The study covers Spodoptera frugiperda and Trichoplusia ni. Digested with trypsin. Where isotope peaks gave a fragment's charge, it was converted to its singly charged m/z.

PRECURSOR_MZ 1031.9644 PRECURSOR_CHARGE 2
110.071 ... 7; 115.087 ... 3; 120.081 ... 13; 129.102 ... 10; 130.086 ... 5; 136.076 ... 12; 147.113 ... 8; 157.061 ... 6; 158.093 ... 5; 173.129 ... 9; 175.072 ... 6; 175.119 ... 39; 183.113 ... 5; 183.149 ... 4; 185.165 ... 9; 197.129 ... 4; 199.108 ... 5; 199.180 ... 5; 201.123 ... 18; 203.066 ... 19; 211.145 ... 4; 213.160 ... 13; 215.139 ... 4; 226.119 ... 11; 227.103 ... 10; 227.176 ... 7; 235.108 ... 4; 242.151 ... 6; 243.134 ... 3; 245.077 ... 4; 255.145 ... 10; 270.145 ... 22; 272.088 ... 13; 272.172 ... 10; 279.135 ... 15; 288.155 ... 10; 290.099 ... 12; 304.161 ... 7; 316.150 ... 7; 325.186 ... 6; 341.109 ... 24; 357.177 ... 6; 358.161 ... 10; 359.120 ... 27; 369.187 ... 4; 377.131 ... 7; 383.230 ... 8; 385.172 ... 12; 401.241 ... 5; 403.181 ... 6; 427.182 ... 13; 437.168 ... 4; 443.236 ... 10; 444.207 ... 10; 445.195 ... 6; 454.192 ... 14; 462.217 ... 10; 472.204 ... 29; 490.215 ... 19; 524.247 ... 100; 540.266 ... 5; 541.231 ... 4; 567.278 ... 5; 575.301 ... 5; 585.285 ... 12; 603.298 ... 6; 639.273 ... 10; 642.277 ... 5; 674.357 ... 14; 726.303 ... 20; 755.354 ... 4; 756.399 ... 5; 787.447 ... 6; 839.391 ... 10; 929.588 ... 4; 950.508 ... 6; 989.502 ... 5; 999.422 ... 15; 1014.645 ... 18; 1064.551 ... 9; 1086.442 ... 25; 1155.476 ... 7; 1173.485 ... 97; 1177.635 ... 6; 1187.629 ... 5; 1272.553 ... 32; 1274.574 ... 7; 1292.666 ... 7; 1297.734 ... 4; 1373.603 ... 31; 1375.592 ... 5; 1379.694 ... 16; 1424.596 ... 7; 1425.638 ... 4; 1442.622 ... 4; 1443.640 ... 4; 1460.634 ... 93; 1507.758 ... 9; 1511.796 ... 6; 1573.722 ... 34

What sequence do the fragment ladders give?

Neutral precursor mass: 2061.914 Da, from m/z 1031.9644 at charge 2+.

In the y series, reading runs from the C-terminus and begins at water plus a proton (19.018):
y1 175.119: +156.101 = R
y2 304.161: +129.042 = E
y4 524.247: +220.086 = a mass that would fit G + Y
y5 639.273: +115.026 = a gap consistent with D
y6 726.303: +87.030 = S
y7 839.391: +113.088 = L/I
y8 999.422: +160.031 = C(+57.02)
y10 1173.485: +174.063 = a gap consistent with S + S
y11 1272.553: +99.068 = V
y12 1373.603: +101.050 = T
y13 1460.634: +87.031 = S
y14 1573.722: +113.088 = L/I
The gap from the last y ion to the whole peptide (MH+) is 489.20, which corresponds to a gap of unknown composition

Take a proton (1.007) as the start and read the b series from the N-terminus:
b2 203.066: +202.059 = a mass that would fit A + M, or D + S
b3 290.099: +87.033 = S
b4 377.131: +87.032 = S
b5 490.215: +113.084 = L/I
b6 603.298: +113.083 = L/I

That gives <202.059>SSLLSTV<174.063>C(cam)LS<115.026><220.086>ER; these steps do not settle the rest. Each L may be isoleucine.

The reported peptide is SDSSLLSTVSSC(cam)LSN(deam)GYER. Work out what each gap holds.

Gap 202.059 -> SD (202.059)
Gap 174.063 -> SS (174.064)
Gap 115.026 -> N(deam) (115.027)
Gap 220.086 -> GY (220.085)
Calculated mass 2061.916 Da; observed 2061.914 Da.

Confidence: 0.99
Peak assignments:
* 524.247 = y4
* 1173.485 = y10
* 1460.634 = y13
* 175.119 = y1
* 1573.722 = y14
* 1272.553 = y11
* 1373.603 = y12
* 472.204 = b5-18
* 359.120 = b4-18
* 270.145 = int. SSL-18
* 726.303 = y6
* 490.215 = b5
* 203.066 = b2
* 201.123 = int. SL
* 999.422 = y8
* 272.088 = b3-18
* 290.099 = b3
* 585.285 = b6-18
* 136.076 = Y immonium
* 839.391 = y7
* 288.155 = int. SSL
* 462.217 = a5
* 639.273 = y5
* 173.129 = int. SL-28
* 304.161 = y2
* 316.150 = int. LSN(deam)
* 377.131 = b4
* 227.176 = int. LL
* 1155.476 = y10-18
* 603.298 = b6
* 403.181 = int. DSSL
* 175.072 = a2
* 401.241 = int. SSLL
* 158.093 = y1-17
* 575.301 = a6
* 183.113 = int. SL-18
* 199.180 = int. LL-28
* 1442.622 = y13-18